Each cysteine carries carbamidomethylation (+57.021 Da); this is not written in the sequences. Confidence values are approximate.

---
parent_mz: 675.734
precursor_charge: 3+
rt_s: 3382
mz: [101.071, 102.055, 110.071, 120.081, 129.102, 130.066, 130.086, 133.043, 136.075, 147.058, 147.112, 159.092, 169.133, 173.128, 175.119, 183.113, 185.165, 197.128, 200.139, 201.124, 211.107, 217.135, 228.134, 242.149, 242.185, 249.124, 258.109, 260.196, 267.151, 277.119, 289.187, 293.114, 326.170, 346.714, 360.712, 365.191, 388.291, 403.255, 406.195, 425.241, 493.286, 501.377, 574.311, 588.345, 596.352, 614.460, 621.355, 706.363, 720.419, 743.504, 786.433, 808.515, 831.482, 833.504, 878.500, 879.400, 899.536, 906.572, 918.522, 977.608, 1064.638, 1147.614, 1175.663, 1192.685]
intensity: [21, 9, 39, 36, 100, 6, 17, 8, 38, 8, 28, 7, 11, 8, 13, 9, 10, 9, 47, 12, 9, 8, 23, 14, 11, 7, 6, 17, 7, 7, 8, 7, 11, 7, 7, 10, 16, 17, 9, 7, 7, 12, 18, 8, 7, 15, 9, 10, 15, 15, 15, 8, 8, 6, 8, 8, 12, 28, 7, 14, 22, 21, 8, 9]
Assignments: 147.112: y1 +K | 260.196: y2 +L | 388.291: y3 +K | 501.377: y4 +I | 614.460: y5 +I | 743.504: y6 +E | 906.572: y7 +Y | 977.608: y8 +A | 1064.638: y9 +S | 1192.685: y10 +Q | 899.536: y15(2+) | 228.134: b2 +NI | 365.191: b3 +H | 493.286: b4 +K | 621.355: b5 +Q | 720.419: b6 +V | 360.712: b6(2+) | 833.504: b7 +I | 706.363: b12(2+) | 129.102: y1-18 | 130.086: y1-17 | 242.185: y2-18 | 1175.663: y10-17 | 588.345: y10-17(2+) | 211.107: b2-17 | 200.139: a2 | 242.149: int IQ | 293.114: int YE | 406.195: int YEI | 101.071: imm. Q | 102.055: imm. E | 110.071: imm. H | 136.075: imm. Y
Ranking: {"NIHKQVIQSAYEIIKLK": 0.99}
Monoisotopic mass: 2024.1782 Da
Explained intensity: 66%
Backbone bonds with an ion: 15 of 16
Protein match: L-lactate dehydrogenase C chain (LDHC, P07864)
Residues: 229-245
Measured neutral mass: 2024.180 Da
Order not fixed by the main ion series: N1-I2

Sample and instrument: Taxonomy: Homo sapiens. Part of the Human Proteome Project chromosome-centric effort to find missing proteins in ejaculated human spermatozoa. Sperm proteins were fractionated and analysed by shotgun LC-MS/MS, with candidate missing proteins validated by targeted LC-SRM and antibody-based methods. Sample details: material: ejaculated spermatozoa. Cleavage enzyme: trypsin. Ions fragmented via HCD.